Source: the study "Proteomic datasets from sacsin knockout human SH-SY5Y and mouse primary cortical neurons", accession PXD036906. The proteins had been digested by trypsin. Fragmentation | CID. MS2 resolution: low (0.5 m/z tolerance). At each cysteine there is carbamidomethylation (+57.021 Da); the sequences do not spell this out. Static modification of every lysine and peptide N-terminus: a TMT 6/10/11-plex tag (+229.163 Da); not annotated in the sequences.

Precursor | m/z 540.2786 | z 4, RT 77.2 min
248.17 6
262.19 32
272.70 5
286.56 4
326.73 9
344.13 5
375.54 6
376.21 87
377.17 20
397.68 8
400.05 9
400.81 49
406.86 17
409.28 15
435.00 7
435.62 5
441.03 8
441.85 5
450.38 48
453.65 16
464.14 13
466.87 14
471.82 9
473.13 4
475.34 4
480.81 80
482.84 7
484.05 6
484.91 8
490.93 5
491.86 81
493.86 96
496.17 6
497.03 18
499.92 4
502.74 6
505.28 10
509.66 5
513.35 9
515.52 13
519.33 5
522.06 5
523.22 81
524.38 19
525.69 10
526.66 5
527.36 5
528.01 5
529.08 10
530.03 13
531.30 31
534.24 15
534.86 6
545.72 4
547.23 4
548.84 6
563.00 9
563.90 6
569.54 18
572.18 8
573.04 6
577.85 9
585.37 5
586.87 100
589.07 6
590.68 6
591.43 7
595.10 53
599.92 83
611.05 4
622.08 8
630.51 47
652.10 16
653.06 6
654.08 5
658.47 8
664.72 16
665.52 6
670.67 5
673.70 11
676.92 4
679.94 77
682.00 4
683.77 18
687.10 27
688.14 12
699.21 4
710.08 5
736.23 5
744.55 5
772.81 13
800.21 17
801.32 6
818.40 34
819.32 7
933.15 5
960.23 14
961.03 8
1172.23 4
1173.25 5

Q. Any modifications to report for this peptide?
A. Modifications to report: none.

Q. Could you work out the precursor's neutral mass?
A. Taking the proton mass 1.00728 off the m/z and then multiplying by 4 gives 2157.085 Da.

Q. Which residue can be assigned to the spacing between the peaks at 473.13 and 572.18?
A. The peaks are 99.05 apart, matching valine (V) with residue mass 99.07.

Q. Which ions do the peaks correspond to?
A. {"376.21": "y1", "523.22": "y2", "262.19": "y2++", "652.10": "y3", "326.73": "y3++", "406.86": "y4++", "450.38": "y5++", "493.86": "y6++", "599.92": "y8++", "679.94": "y9++", "736.23": "y10++", "473.13": "b2", "572.18": "b3", "687.10": "b4", "800.21": "b5", "960.23": "b6", "586.87": "b8++", "630.51": "b9++", "673.70": "b10++", "818.40": "b12++", "534.24": "y7-H2O++", "577.85": "b8-H2O++", "664.72": "b10-H2O++", "377.17": "y1 isotope", "524.38": "y2 isotope", "653.06": "y3 isotope", "688.14": "b4 isotope", "801.32": "b5 isotope", "961.03": "b6 isotope"}

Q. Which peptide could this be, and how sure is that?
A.
1. QDVDLCLVSSCEFK [0.99]

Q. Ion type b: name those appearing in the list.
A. b2, b3, b4, b5, b6, b8, b9, b10 and b12.

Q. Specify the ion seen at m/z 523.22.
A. That's y2 at m/z 523.22, in other words the last 2 residues (FK), charge 1+.